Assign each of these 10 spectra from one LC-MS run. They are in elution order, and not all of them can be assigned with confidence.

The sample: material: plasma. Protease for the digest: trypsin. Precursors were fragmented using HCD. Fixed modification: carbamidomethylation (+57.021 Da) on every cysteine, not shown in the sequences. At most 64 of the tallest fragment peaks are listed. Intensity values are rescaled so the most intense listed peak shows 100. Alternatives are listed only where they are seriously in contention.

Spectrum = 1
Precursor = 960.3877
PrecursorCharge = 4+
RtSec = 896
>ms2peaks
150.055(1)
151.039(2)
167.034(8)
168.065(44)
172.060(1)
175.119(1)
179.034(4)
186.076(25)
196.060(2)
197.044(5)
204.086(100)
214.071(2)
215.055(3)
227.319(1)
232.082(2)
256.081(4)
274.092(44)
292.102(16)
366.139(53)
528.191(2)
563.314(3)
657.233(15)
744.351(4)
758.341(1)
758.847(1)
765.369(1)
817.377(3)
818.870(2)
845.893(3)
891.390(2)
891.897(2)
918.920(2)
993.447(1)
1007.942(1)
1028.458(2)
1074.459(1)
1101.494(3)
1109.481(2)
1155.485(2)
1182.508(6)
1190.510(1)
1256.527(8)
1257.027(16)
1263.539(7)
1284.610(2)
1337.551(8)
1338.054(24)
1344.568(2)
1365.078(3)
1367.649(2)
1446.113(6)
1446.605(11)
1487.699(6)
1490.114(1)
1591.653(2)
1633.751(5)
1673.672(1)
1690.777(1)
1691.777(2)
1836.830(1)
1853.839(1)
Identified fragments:
- 168.065: ox HexNAc-2H2O
- 175.119: y1
- 186.076: ox HexNAc-H2O
- 204.086: ox HexNAc
- 274.092: ox NeuAc-H2O
- 292.102: ox NeuAc
- 366.139: ox HexHexNAc
- 528.191: ox Hex2HexNAc
- 563.314: y5
- 657.233: ox HexHexNAcNeuAc
- 744.351: Y1²⁺
- 765.369: y7
- 817.377: b7-H2O
- 845.893: Y2²⁺
- 918.920: Y2+Fuc²⁺
- 993.447: y9
- 1007.942: Y4²⁺
- 1284.610: Y0
- 1487.699: Y1
- 1633.751: Y1+Fuc
- 1690.777: Y2
- 1691.777: Y2 13C
- 1836.830: Y2+Fuc
Peptide: YKN(+2553.91)NSDISSTR, probability 90%
Elemental formula: C150H244N24O91

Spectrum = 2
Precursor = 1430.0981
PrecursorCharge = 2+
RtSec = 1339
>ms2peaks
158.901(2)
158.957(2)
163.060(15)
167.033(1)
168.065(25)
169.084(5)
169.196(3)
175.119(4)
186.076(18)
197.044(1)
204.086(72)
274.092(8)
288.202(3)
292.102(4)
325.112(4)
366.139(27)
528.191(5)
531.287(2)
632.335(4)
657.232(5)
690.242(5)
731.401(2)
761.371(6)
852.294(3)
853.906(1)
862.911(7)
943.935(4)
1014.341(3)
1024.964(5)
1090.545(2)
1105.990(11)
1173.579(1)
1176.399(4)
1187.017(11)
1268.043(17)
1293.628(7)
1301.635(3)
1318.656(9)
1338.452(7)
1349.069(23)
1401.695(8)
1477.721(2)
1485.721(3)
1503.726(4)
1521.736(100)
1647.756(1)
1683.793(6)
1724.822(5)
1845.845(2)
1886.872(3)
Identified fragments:
- 168.065: ox HexNAc-2H2O
- 175.119: y1
- 186.076: ox HexNAc-H2O
- 204.086: ox HexNAc
- 288.202: y2
- 366.139: ox HexHexNAc
- 528.191: ox Hex2HexNAc
- 531.287: y4
- 632.335: y5
- 731.401: y6
- 761.371: Y1²⁺
- 862.911: Y2²⁺
- 943.935: Y3²⁺
- 1024.964: Y4²⁺
- 1090.545: y10
- 1105.990: Y5²⁺
- 1318.656: Y0
- 1521.736: Y1
- 1724.822: Y2
- 1886.872: Y3
Peptide: IDSTGNVTNELR with an N-glycan of about 1541 Da, composition not settled, probability 90%

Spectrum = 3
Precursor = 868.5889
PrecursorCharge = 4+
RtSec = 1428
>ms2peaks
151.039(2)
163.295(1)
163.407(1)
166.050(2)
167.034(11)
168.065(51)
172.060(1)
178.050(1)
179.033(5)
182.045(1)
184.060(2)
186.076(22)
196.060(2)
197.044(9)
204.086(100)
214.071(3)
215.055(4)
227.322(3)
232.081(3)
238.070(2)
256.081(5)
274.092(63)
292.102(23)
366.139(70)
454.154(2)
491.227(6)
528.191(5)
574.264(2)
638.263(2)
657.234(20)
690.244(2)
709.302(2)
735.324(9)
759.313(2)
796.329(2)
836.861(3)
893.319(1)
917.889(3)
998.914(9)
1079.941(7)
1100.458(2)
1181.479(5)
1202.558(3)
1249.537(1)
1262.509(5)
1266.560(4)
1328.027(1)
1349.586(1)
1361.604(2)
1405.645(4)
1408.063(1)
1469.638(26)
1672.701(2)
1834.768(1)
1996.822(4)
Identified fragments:
- 168.065: ox HexNAc-2H2O
- 186.076: ox HexNAc-H2O
- 204.086: ox HexNAc
- 274.092: ox NeuAc-H2O
- 292.102: ox NeuAc
- 366.139: ox HexHexNAc
- 491.227: y4
- 528.191: ox Hex2HexNAc
- 574.264: y5-CH4SO
- 638.263: y5
- 657.234: ox HexHexNAcNeuAc
- 709.302: y6
- 735.324: Y1²⁺
- 759.313: b7-NH3
- 796.329: y7
- 836.861: Y2²⁺
- 917.889: Y3²⁺
- 998.914: Y4²⁺
- 1079.941: Y5²⁺
- 1266.560: Y0
- 1469.638: Y1
- 1672.701: Y2
- 1834.768: Y3
- 1996.822: Y4
Peptide: LGN(+2204.77)WSAM(+15.99)PSCK, probability 90%
Elemental formula: C137H219N21O78S2

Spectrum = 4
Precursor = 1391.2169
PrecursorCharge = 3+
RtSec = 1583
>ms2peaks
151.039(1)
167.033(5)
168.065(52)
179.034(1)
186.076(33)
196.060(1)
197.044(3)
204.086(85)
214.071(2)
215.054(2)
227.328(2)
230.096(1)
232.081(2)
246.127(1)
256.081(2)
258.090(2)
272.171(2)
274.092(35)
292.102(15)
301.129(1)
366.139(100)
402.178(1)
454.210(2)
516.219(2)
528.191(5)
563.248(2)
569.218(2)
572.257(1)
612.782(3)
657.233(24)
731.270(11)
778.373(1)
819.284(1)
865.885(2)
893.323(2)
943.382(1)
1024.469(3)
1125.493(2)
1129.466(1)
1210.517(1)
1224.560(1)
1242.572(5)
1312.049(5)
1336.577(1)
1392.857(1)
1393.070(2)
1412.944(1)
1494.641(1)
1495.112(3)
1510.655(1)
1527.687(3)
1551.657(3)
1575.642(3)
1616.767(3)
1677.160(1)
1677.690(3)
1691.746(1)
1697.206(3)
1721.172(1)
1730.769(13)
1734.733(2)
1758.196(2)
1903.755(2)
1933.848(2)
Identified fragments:
- 168.065: ox HexNAc-2H2O
- 186.076: ox HexNAc-H2O
- 204.086: ox HexNAc
- 246.127: a2
- 274.092: ox NeuAc-H2O
- 292.102: ox NeuAc
- 366.139: ox HexHexNAc
- 402.178: b3
- 528.191: ox Hex2HexNAc
- 657.233: ox HexHexNAcNeuAc
- 778.373: y7
- 865.885: Y1²⁺
- 1129.466: Y4²⁺
- 1210.517: b10
- 1527.687: Y0
- 1730.769: Y1
- 1933.848: Y2
Peptide: CIQAN(+2643.94)YSLMENGK, probability 90%
Elemental formula: C164H267N25O95S2

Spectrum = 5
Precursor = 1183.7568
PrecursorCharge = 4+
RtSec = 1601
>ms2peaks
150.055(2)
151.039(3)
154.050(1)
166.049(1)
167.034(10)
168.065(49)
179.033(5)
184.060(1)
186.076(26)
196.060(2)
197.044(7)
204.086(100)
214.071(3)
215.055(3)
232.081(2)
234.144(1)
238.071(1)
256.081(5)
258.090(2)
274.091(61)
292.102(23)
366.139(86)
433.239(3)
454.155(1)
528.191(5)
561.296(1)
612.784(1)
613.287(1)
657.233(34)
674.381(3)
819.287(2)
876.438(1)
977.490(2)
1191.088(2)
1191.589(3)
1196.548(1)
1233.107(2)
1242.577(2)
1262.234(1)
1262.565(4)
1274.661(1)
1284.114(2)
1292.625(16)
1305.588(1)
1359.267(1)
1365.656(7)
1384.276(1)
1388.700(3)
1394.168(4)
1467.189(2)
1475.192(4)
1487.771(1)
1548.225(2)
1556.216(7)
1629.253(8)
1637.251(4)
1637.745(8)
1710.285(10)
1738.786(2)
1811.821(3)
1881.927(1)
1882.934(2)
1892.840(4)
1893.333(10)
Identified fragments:
- 168.065: ox HexNAc-2H2O
- 186.076: ox HexNAc-H2O
- 204.086: ox HexNAc
- 234.144: y2
- 274.091: ox NeuAc-H2O
- 292.102: ox NeuAc
- 366.139: ox HexHexNAc
- 433.239: y4
- 528.191: ox Hex2HexNAc
- 561.296: y5
- 657.233: ox HexHexNAcNeuAc
- 674.381: y6
- 876.438: y8
- 977.490: y9
- 1191.088: Y0²⁺
- 1191.589: Y0²⁺ 13C
- 1274.661: y12
- 1292.625: Y1²⁺
- 1365.656: Y1+Fuc²⁺
- 1388.700: y14
- 1394.168: Y2²⁺
- 1467.189: Y2+Fuc²⁺
- 1475.192: Y3²⁺
- 1487.771: y15
- 1556.216: Y4²⁺
- 1637.251: Y5²⁺
- 1637.745: Y5²⁺ 13C
- 1881.927: y18
- 1882.934: y18 13C
Peptide: NN(+2350.83)ATVHEQVGGPSLTSDLQAQSK, probability 90%
Elemental formula: C188H307N37O103

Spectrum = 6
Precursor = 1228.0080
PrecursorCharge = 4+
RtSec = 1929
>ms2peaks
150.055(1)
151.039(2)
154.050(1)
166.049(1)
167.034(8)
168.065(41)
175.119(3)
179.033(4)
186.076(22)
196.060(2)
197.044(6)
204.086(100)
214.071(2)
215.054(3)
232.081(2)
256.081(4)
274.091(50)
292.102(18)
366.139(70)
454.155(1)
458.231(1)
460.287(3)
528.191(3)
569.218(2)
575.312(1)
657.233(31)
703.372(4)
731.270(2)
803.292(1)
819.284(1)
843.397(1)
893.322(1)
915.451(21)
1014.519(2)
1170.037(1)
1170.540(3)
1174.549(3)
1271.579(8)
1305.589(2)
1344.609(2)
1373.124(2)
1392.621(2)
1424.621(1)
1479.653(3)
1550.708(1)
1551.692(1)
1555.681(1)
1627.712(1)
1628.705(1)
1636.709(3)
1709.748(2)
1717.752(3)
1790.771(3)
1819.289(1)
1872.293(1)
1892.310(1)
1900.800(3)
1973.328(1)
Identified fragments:
- 168.065: ox HexNAc-2H2O
- 175.119: y1
- 186.076: ox HexNAc-H2O
- 204.086: ox HexNAc
- 274.091: ox NeuAc-H2O
- 292.102: ox NeuAc
- 366.139: ox HexHexNAc
- 458.231: y8²⁺
- 460.287: y4
- 528.191: ox Hex2HexNAc
- 575.312: y5
- 657.233: ox HexHexNAcNeuAc
- 703.372: y6
- 843.397: b8-NH3
- 915.451: y8
- 1014.519: y9
- 1170.037: Y0²⁺
- 1170.540: Y0²⁺ 13C
- 1174.549: y10
- 1271.579: Y1²⁺
- 1305.589: y11
- 1373.124: Y2²⁺
- 1392.621: y12
- 1424.621: b13
- 1479.653: y13
- 1636.709: b15
Peptide: GLTFQQNASSMCVPDQDTAIR with an N-glycan of about 2570 Da, composition not settled, probability 90%

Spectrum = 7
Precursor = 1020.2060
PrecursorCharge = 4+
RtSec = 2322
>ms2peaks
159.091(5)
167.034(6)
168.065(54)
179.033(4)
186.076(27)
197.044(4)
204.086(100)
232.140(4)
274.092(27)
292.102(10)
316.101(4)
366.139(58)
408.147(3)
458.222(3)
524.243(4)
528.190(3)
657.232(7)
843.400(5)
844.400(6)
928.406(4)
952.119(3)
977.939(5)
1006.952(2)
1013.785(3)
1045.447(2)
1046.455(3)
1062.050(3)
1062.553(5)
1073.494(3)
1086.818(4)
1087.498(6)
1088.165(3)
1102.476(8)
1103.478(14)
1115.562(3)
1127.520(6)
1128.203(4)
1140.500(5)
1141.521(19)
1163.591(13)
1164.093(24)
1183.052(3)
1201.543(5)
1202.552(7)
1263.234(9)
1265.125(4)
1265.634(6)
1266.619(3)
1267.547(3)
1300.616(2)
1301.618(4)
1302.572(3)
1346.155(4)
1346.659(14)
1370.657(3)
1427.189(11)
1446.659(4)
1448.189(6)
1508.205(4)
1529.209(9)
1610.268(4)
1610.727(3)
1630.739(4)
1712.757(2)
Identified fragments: no assignments
Peptide: not identified

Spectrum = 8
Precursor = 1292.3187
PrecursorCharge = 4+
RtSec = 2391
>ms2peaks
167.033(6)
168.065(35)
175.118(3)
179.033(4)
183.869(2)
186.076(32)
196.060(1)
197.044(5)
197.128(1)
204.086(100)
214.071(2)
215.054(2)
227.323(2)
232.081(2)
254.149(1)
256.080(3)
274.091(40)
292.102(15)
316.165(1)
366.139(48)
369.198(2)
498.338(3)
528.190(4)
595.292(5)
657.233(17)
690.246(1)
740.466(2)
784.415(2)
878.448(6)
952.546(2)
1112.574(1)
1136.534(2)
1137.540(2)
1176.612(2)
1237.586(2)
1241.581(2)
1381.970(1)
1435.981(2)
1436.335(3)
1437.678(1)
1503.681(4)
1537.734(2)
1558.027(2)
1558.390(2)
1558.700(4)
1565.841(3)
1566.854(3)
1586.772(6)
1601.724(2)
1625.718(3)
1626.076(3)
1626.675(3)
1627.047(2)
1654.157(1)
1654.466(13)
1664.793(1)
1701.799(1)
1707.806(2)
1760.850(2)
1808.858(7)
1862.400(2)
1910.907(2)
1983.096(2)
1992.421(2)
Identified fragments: no assignments
Peptide: not identified

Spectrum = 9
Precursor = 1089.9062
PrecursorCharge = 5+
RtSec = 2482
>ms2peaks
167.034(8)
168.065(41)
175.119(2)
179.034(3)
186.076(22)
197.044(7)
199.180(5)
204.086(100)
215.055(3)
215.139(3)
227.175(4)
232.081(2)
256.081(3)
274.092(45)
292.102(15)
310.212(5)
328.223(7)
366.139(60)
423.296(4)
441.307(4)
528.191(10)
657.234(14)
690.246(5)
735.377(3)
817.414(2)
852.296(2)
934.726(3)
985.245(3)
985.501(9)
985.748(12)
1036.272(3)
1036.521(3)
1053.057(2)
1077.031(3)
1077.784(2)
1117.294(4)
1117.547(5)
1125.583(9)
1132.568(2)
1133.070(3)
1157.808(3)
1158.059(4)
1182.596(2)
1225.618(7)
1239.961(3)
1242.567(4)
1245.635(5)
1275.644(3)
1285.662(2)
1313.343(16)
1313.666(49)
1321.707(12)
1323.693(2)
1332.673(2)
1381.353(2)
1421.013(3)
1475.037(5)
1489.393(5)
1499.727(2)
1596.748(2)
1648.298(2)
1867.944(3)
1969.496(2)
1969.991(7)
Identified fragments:
- 168.065: ox HexNAc-2H2O
- 175.119: y1
- 186.076: ox HexNAc-H2O
- 199.180: a2
- 204.086: ox HexNAc
- 215.139: int IT
- 227.175: b2
- 274.092: ox NeuAc-H2O
- 292.102: ox NeuAc
- 310.212: b3-H2O
- 328.223: b3
- 366.139: ox HexHexNAc
- 423.296: b4-H2O
- 441.307: b4
- 528.191: ox Hex2HexNAc
- 657.234: ox HexHexNAcNeuAc
- 735.377: y6
- 817.414: y22³⁺
- 985.245: Y1⁴⁺
- 985.501: Y1⁴⁺ 13C
- 985.748: Y1⁴⁺ 13C2
- 1125.583: y10
- 1132.568: y20²⁺
- 1133.070: y20²⁺ 13C
- 1225.618: y22²⁺
- 1245.635: Y0³⁺
- 1285.662: b11
- 1321.707: y12
- 1867.944: Y0²⁺
- 1969.496: Y1²⁺
- 1969.991: Y1²⁺ 13C
Peptide: IITILEEEMN(+1710.60)VSVCGLYTYGKPVPGHVTVSICR, probability 90%
Elemental formula: C230H374N46O98S3

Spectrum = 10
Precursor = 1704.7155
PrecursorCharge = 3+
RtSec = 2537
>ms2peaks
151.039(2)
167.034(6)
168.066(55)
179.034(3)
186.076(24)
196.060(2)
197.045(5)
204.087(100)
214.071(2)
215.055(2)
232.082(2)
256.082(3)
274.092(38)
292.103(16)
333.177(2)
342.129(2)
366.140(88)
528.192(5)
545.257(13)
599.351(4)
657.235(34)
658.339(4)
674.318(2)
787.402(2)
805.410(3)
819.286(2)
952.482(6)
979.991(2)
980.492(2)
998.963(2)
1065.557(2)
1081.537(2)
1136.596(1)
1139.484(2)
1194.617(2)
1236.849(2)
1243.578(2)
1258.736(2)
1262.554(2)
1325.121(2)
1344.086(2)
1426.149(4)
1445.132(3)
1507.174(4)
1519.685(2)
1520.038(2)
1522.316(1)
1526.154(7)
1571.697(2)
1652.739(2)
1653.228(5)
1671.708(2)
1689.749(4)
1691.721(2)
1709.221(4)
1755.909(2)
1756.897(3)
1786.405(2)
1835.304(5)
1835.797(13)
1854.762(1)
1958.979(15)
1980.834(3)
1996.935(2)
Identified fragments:
- 168.066: ox HexNAc-2H2O
- 186.076: ox HexNAc-H2O
- 204.087: ox HexNAc
- 274.092: ox NeuAc-H2O
- 292.103: ox NeuAc
- 333.177: y3
- 342.129: int PDE
- 366.140: ox HexHexNAc
- 528.192: ox Hex2HexNAc
- 545.257: y5
- 657.235: ox HexHexNAcNeuAc
- 658.339: y6
- 674.318: b7-NH3
- 787.402: b8-NH3
- 805.410: y7
- 952.482: y8
- 979.991: Y1²⁺
- 980.492: Y1²⁺ 13C
- 1065.557: y9
- 1081.537: b10-NH3
- 1136.596: y10
- 1194.617: b11-NH3
- 1243.578: Y4²⁺
- 1755.909: Y0
- 1958.979: Y1
Peptide: YLGNATAIFFLPDEGK with an N-glycan of about 3356 Da, composition not settled, probability 90%